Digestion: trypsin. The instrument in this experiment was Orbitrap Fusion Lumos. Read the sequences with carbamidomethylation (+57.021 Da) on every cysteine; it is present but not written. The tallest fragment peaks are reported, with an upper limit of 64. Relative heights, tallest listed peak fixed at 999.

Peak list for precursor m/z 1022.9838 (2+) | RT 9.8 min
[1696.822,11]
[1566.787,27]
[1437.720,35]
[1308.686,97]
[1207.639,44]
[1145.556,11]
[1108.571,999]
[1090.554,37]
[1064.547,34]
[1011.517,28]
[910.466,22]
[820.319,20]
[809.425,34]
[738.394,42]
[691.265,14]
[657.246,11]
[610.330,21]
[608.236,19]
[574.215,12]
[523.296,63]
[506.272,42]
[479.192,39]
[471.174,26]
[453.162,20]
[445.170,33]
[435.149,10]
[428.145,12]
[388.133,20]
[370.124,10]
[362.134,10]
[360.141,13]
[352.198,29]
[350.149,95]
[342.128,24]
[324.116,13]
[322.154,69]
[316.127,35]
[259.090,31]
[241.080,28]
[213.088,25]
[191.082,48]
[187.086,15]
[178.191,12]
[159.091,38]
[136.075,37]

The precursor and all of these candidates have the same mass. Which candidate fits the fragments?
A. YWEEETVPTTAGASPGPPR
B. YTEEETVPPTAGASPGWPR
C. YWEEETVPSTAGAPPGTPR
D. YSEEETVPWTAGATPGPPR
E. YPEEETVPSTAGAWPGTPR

Selected: A, YWEEETVPTTAGASPGPPR. b and y ion matches: 14 for A, 0 for B, 10 for C, 2 for D and 0 for E.

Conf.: 0.99
Ions assigned: [(1108.57, "y(12)"), (1308.69, "y(14)"), (350.15, "b(2)"), (322.15, "a(2)"), (523.30, "y(5)"), (1207.64, "y(13)"), (738.39, "y(8)"), (479.19, "b(3)"), (159.09, "imm(W)"), (136.08, "imm(Y)"), (1090.55, "y(12)-H2O"), (316.13, "internal WE"), (1437.72, "y(15)"), (809.43, "y(9)"), (445.17, "internal WEE"), (259.09, "internal EE"), (352.20, "y(3)-NH3"), (1011.52, "y(11)"), (241.08, "internal EE-H2O"), (1566.79, "y(16)"), (342.13, "internal EET-H2O"), (910.47, "y(10)"), (610.33, "y(6)"), (820.32, "b(6)-H2O"), (388.13, "internal EEE"), (608.24, "b(4)"), (360.14, "internal EET"), (574.22, "internal WEEE"), (370.12, "internal EEE-H2O")]